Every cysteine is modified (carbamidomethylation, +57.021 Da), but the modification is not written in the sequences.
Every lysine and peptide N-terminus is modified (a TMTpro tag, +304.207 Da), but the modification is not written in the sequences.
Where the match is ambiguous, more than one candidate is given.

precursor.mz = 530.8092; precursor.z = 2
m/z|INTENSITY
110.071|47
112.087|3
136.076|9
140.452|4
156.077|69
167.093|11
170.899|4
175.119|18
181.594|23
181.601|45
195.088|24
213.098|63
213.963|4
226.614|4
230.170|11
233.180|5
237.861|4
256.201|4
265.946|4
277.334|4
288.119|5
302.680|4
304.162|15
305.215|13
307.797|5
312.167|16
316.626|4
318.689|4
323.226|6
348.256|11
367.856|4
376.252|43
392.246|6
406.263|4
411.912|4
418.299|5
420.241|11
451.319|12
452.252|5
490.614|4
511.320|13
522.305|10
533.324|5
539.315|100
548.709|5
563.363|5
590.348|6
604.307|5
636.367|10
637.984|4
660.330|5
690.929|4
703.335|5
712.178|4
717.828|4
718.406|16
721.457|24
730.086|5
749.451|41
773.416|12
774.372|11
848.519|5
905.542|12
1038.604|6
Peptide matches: {"AYPLVGH": 0.99}
Molecular formula: C44[13C]7H78N10[15N]2O12 | Matched intensity: 59% | Cleavages seen: 6 of 6 | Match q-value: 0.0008 | Neutral mass: 1059.604 Da | Residues whose order the peaks leave open: none
Interpreted peaks: Imm-H (110.071), Imm-Y (136.076), y1 (156.077), y2-18 (195.088), y2 (213.098), tag ion (305.215), y3 (312.167), a1 (348.256), b1 (376.252), a2 (511.320), y5 (522.305), b2 (539.315), b3 (636.367), a4 (721.457), b4 (749.451), b5 (848.519), b6 (905.542)

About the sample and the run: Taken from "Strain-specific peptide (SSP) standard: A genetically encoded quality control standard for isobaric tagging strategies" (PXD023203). The sample derives from Mus musculus. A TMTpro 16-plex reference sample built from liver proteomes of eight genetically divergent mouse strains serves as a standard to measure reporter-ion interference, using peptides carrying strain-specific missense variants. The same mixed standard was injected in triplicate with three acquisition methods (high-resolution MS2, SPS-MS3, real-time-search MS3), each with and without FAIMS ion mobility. The sample: material: liver; mixed channels: liver from 8 mouse strains (129S1/SvImJ, A/J, C57BL/6J, CAST/EiJ, NOD/ShiLtJ, NZO/HlLtJ, PWK/PhJ, WSB/EiJ). The peptides result from digestion with trypsin. MS/MS on Orbitrap Eclipse, fragmentation by HCD.